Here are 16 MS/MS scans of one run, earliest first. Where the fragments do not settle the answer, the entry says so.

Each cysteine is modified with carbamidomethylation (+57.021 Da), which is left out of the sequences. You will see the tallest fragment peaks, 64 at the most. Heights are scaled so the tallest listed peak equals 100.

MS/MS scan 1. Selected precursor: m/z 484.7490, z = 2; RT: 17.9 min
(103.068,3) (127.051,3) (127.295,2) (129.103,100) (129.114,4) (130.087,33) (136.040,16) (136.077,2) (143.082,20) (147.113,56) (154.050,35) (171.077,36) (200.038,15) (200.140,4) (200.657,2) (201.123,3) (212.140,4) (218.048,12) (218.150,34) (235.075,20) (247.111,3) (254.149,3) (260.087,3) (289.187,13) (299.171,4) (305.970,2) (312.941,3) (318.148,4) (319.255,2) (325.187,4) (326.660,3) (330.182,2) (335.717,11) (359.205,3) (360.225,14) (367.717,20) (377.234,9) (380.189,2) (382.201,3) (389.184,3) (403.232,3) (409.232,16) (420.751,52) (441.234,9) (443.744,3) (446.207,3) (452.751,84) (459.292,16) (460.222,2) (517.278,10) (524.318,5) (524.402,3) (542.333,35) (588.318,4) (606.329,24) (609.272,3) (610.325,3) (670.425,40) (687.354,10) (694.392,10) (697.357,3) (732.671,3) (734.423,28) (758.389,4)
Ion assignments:
y1: 147.11
y2: 218.15
y3: 289.19
y4: 360.23
y5: 459.29
y6: 606.33
y7: 734.42
y7 2+: 367.72
y8 2+: 441.23
b2: 235.08
b5: 609.27
y1-H2O: 129.10
y1-NH3: 130.09
y2-H2O: 200.14
y2-NH3: 201.12
y6-CH4SO: 542.33
y7-CH4SO: 670.43
y7-CH4SO 2+: 335.72
y7-NH3 2+: 359.21
y8-CH4SO 2+: 409.23
b2-CH4SO: 171.08
b3-CH4SO: 299.17
b4-CH4SO: 446.21
b7-CH4SO: 687.35
b8-CH4SO: 758.39
prec-CH4SO 2+: 452.75
internal-M[+15.9949]VA: 318.15
internal-M[+15.9949]VAA: 389.18
Interpretation: SM[+15.9949]KM[+15.9949]VAAAK (0.99)
Modified residues: oxidation on M2 and oxidation on M4 | Molecular formula: C39H73N11O13S2 | Bonds covered: 8 of 8 | Source protein: ATP synthase F(1) complex subunit gamma, mitochondrial (ATP5F1C, P36542)

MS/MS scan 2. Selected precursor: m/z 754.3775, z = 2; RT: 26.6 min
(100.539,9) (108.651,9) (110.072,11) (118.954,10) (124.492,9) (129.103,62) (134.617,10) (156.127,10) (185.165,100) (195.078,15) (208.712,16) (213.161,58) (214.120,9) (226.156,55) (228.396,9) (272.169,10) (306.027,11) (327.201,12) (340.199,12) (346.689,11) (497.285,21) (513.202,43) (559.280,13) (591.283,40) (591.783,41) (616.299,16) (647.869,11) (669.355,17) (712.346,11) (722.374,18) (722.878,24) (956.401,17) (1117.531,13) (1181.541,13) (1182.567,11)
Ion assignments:
y4: 513.20
y8: 956.40
y10: 1181.54
y10 2+: 591.28
b2: 213.16
b3: 327.20
y10-CH4SO 2+: 559.28
a2: 185.17
prec-CH4SO 2+: 722.37
internal-NPK: 340.20
internal-PKGEEK: 669.36
y10 2+ isotope: 591.78
prec-CH4SO 2+ isotope: 722.88
Interpretation: IVNPKGEEKPSM[+15.9949]Y (0.90)
Modified residues: oxidation on M12 | Molecular formula: C66H106N16O22S | Bonds covered: 4 of 12 | Source protein: Proteasome activator complex subunit 2 (PSME2, Q9UL46)

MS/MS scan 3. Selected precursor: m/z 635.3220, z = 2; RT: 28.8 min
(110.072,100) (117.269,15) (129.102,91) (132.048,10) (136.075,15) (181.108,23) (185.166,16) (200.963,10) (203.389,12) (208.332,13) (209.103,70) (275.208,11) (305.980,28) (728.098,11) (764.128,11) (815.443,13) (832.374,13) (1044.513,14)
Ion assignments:
y2: 275.21
b2: 209.10
b8: 832.37
y1-H2O: 129.10
y9-NH3: 1044.51
a2: 181.11
imm H: 110.07
imm Y: 136.08
Interpretation: HAQFGGFSYKK (0.90)
Modified residues: none | Molecular formula: C60H84N16O15 | Bonds covered: 3 of 10 | Source protein: Inositol oxygenase (MIOX, Q9UGB7)

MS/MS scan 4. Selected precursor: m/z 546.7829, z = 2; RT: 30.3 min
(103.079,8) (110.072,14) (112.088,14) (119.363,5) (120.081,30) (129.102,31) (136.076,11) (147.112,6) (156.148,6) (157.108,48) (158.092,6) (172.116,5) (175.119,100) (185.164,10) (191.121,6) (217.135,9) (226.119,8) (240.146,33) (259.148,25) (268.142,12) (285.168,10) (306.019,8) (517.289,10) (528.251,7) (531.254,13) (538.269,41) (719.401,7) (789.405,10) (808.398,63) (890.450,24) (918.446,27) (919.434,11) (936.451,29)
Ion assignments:
y1: 175.12
y6: 808.40
y7: 936.45
b2: 285.17
b6: 789.41
b7: 918.45
y1-H2O: 157.11
y1-NH3: 158.09
y4-NH3: 531.25
y7-NH3: 919.43
b2-NH3: 268.14
b4-NH3: 528.25
a7: 890.45
prec-NH3 2+: 538.27
internal-QP: 226.12
imm R-NH3: 112.09
imm F: 120.08
imm Y: 136.08
Interpretation: RQPYPFER (0.98)
Modified residues: none | Molecular formula: C50H73N15O13 | Bonds covered: 4 of 7 | Source protein: Mitochondrial coenzyme A transporter SLC25A42 (SLC25A42, Q86VD7)

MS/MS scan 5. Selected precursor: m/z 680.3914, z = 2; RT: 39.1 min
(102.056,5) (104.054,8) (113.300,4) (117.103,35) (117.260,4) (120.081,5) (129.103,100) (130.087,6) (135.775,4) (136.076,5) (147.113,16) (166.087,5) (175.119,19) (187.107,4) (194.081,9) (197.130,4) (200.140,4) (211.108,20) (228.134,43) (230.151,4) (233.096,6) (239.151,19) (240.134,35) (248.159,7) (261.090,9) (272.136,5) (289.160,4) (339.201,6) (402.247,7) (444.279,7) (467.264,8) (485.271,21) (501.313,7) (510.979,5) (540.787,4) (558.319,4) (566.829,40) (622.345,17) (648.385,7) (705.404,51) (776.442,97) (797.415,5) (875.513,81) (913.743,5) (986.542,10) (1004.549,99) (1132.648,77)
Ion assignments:
y1: 175.12
y2: 289.16
y3: 402.25
y4: 501.31
y5: 648.39
y6: 705.40
y7: 776.44
y8: 875.51
y9: 1004.55
y10: 1132.65
y10 2+: 566.83
b2: 228.13
b4: 485.27
y2-NH3: 272.14
y9-H2O: 986.54
y10-NH3 2+: 558.32
y11-NH3 2+: 622.35
b2-NH3: 211.11
b3-NH3: 339.20
b4-H2O: 467.26
a2: 200.14
imm E: 102.06
imm F: 120.08
Interpretation: VQKEVAGFVLNR (0.99)
Modified residues: none | Molecular formula: C61H102N18O17 | Bonds covered: 10 of 11 | Source protein: Lambda-crystallin homolog (CRYL1, Q9Y2S2)

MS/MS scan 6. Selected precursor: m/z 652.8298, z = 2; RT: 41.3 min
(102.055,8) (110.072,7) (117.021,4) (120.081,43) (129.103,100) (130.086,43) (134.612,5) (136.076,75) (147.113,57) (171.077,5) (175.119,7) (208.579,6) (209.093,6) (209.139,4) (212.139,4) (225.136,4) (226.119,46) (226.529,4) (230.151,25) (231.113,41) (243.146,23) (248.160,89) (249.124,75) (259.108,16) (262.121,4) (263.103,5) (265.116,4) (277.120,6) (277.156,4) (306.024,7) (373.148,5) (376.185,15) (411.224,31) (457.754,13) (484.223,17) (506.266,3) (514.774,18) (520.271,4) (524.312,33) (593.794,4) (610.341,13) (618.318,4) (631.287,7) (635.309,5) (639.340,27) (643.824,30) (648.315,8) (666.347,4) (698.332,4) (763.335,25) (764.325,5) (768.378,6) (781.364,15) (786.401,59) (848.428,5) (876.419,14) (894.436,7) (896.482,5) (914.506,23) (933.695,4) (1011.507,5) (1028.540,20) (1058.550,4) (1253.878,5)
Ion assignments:
y1: 147.11
y2: 248.16
y3: 411.22
y4: 524.31
y5: 639.34
y6: 786.40
y7: 914.51
y7 2+: 457.75
y8: 1028.54
y8 2+: 514.77
b2: 277.12
b6: 781.36
b7: 894.44
y1-H2O: 129.10
y1-NH3: 130.09
y2-H2O: 230.15
y7-H2O: 896.48
y8-NH3: 1011.51
y8-NH3 2+: 506.27
b2-H2O: 259.11
b3-H2O: 373.15
b5-H2O: 648.32
b6-H2O: 763.34
b6-NH3: 764.33
b7-H2O: 876.42
a1: 102.06
a2: 249.12
prec-H2O 2+: 643.82
internal-NK: 243.15
internal-FN: 262.12
internal-FD: 263.10
internal-YT: 265.12
internal-LY: 277.16
internal-FDL: 376.19
imm F: 120.08
imm Y: 136.08
Interpretation: EFNKFDLYTK (0.99)
Modified residues: none | Molecular formula: C62H89N13O18 | Bonds covered: 8 of 9 | Source protein: Inositol oxygenase (MIOX, Q9UGB7)

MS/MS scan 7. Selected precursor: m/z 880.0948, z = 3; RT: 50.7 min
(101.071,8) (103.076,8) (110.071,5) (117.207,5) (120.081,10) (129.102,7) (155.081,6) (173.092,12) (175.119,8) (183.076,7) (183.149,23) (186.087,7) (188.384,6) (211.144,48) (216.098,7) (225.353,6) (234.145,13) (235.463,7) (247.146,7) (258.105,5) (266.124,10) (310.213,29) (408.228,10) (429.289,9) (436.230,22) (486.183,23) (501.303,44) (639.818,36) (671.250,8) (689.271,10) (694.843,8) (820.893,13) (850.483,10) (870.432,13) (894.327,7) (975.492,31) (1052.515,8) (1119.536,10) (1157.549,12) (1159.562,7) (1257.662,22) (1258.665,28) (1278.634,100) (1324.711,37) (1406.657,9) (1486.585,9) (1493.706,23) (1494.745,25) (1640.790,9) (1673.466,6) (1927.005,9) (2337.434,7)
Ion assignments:
y1: 175.12
y7: 850.48
y11: 1278.63
y11 2+: 639.82
y13: 1493.71
y14: 1640.79
y14 2+: 820.89
y15 2+: 870.43
y17 2+: 975.49
b7: 689.27
y12-H2O 2+: 694.84
b2-H2O: 183.08
b5-H2O: 486.18
a2: 173.09
internal-PIV: 310.21
imm Q: 101.07
imm F: 120.08
Interpretation: EASDTGQPIVFSQPESDEAKAYLR (0.90)
Modified residues: none | Molecular formula: C114H176N30O42 | Bonds covered: 7 of 23 | Source protein: Iron-sulfur cluster transfer protein NUBPL (NUBPL, Q8TB37)

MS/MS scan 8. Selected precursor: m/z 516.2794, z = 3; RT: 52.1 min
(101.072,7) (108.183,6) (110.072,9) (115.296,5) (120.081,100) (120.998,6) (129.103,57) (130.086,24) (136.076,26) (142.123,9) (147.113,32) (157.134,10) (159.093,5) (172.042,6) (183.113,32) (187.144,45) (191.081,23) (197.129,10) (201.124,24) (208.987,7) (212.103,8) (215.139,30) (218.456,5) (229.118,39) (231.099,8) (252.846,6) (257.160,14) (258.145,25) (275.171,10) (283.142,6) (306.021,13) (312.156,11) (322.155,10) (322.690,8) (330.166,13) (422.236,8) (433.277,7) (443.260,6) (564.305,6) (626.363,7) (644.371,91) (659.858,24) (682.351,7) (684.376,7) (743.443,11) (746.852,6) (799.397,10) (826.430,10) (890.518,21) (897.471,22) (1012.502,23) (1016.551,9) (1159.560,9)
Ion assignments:
y1: 147.11
y2: 275.17
y3: 422.24
y5: 564.31
y12 2+: 659.86
b2: 229.12
b6: 684.38
y1-H2O: 129.10
y1-NH3: 130.09
y2-H2O: 257.16
y2-NH3: 258.15
a2: 201.12
imm Q: 101.07
imm F: 120.08
Interpretation: LDALDRLDAAAFQK (0.90)
Modified residues: none | Molecular formula: C68H111N19O22 | Bonds covered: 6 of 13 | Source protein: Nucleoside diphosphate-linked moiety X motif 6 (NUDT6, P53370)

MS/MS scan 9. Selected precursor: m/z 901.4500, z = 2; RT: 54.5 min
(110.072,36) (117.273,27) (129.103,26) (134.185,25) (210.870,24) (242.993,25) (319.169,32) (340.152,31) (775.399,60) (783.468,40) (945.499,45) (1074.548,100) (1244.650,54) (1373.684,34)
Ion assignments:
y3: 319.17
y7: 775.40
y9: 945.50
y10: 1074.55
y12: 1244.65
y13: 1373.68
b3-H2O: 340.15
Interpretation: ELDAEGLEAVQQTVGSR (0.90)
Modified residues: none | Molecular formula: C74H124N22O30 | Bonds covered: 6 of 16 | Source protein: Cilia- and flagella-associated protein 410 (CFAP410, O43822)

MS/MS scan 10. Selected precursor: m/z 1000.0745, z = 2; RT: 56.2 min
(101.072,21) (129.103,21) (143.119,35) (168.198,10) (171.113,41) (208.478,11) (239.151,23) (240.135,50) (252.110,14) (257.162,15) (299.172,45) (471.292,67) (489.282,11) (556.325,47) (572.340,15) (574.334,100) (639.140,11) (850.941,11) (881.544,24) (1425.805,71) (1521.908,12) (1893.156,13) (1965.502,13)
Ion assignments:
y4: 471.29
y5: 572.34
y8: 881.54
y13: 1425.81
b2: 171.11
b3: 299.17
b5: 574.33
y1-H2O: 129.10
b5-H2O: 556.33
a2: 143.12
internal-QK: 257.16
imm Q: 101.07
Interpretation: GIQKFPGINYPVLTPNLK (0.90)
Modified residues: none | Molecular formula: C95H151N23O24 | Bonds covered: 6 of 17 | Source protein: Hydroxymethylglutaryl-CoA lyase, mitochondrial (HMGCL, P35914)

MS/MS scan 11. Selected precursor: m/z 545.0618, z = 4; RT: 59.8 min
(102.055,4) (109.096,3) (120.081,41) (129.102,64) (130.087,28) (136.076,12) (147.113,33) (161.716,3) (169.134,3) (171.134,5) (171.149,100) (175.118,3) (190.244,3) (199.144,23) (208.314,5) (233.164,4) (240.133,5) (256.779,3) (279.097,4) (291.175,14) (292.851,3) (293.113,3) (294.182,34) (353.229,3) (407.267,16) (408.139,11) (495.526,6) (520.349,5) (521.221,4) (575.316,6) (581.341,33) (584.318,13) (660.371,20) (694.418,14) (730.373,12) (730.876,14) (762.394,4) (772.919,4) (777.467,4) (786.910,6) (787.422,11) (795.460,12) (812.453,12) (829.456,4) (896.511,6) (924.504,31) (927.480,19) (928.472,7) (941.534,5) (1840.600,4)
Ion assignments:
y1: 147.11
y2: 294.18
y3: 407.27
y4: 520.35
y6: 812.45
y7: 927.48
y15 2+: 941.53
y16 3+: 660.37
y16 4+: 495.53
b2: 199.14
b14 2+: 829.46
y1-H2O: 129.10
y1-NH3: 130.09
a2: 171.15
internal-DY: 279.10
internal-YE: 293.11
internal-PVR: 353.23
internal-DYE: 408.14
internal-DYEI: 521.22
internal-PVRLD: 581.34
imm E: 102.06
imm F: 120.08
imm Y: 136.08
Interpretation: VVPVRLDLTEKDYEILFK (0.90)
Modified residues: none | Molecular formula: C102H165N23O29 | Bonds covered: 8 of 17 | Source protein: Gamma-glutamyl hydrolase (GGH, Q92820)

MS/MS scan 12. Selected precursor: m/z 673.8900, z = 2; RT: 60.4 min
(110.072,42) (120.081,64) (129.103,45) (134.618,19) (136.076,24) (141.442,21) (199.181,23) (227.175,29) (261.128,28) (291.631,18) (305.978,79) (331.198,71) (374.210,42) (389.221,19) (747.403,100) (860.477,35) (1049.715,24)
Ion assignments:
y3: 331.20
y7: 747.40
y8: 860.48
b2: 227.18
b3: 374.21
y1-H2O: 129.10
a2: 199.18
internal-LM[+15.9949]: 261.13
imm Y: 136.08
Interpretation: LLM[+15.9949]LLPVGYPSK (0.90)
Modified residues: oxidation on M3 | Molecular formula: C64H107N13O16S | Bonds covered: 5 of 11 | Source protein: Iodotyrosine deiodinase 1 (IYD, Q6PHW0)

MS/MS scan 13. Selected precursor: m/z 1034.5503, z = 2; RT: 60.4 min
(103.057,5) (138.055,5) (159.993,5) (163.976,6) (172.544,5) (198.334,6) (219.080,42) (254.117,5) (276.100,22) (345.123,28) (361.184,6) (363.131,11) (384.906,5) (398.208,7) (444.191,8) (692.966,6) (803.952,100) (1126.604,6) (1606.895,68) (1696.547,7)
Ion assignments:
y3: 361.18
y15: 1606.90
y15 2+: 803.95
b2: 219.08
b3: 276.10
b4: 363.13
b4-H2O: 345.12
b5-H2O: 444.19
Interpretation: M[+15.9949]AGSVPPSLQLQNLAALGER (0.90)
Modified residues: oxidation on M1 | Molecular formula: C88H150N26O29S | Bonds covered: 5 of 19 | Source protein: Aspartate dehydrogenase domain-containing protein (ASPDH, A6ND91)

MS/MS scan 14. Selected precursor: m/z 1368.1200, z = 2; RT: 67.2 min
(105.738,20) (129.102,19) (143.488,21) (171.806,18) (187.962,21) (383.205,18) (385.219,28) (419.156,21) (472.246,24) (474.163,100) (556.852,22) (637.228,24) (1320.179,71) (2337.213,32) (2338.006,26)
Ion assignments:
y3: 385.22
y4: 472.25
b4: 474.16
b5: 637.23
y1-H2O: 129.10
Interpretation: [+42.0106]-MENGYTYEDYKNTAEWLLSHTK (0.60)

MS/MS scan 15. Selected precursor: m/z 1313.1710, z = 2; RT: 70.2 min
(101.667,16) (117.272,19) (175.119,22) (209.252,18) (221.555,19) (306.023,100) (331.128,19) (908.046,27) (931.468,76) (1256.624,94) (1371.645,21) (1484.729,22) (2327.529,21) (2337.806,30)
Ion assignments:
y1: 175.12
y8: 931.47
y11: 1256.62
y12: 1371.65
y13: 1484.73
Interpretation: SILTDNPTWIIDPIDGTTNFVHR (0.60)

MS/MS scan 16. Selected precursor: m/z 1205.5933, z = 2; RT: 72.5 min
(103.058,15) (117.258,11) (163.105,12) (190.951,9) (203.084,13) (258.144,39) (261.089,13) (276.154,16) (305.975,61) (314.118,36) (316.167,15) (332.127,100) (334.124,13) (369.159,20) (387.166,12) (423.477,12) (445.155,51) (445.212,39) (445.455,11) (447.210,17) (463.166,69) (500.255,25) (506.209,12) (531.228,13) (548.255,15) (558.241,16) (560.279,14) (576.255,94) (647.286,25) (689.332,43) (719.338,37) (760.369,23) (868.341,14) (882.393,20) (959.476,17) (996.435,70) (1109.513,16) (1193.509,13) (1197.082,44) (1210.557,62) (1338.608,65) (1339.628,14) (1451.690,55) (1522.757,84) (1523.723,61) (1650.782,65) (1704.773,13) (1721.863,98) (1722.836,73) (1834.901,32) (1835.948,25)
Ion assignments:
y2: 276.15
y4: 506.21
y6: 719.34
y7: 882.39
y8: 996.44
y9: 1109.51
y10: 1210.56
y11: 1338.61
y12: 1451.69
y13: 1522.76
y14: 1650.78
y15: 1721.86
y16: 1834.90
b2: 261.09
b3: 332.13
b4: 463.17
b5: 576.26
b6: 689.33
b7: 760.37
b9: 959.48
y2-H2O: 258.14
b3-H2O: 314.12
b4-H2O: 445.16
b5-H2O: 558.24
a5: 548.26
prec-NH3 2+: 1197.08
internal-MA: 203.08
internal-AML: 316.17
internal-MAM: 334.12
internal-MAML: 447.21
Interpretation: EMAMLIAQALQTINYGRDDEK (0.99)
Modified residues: none | Molecular formula: C102H168N28O35S2 | Bonds covered: 16 of 20 | Source protein: Inositol monophosphatase 2 (IMPA2, O14732)

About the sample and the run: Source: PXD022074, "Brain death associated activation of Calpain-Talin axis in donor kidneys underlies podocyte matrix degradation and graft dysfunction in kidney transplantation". This one is from Homo sapiens. Recorded for this sample: run type: fraction series; material: kidney cortex biopsy, pooled; fraction: gel slice 17. Digest: trypsin. Which instrument? Q Exactive HF.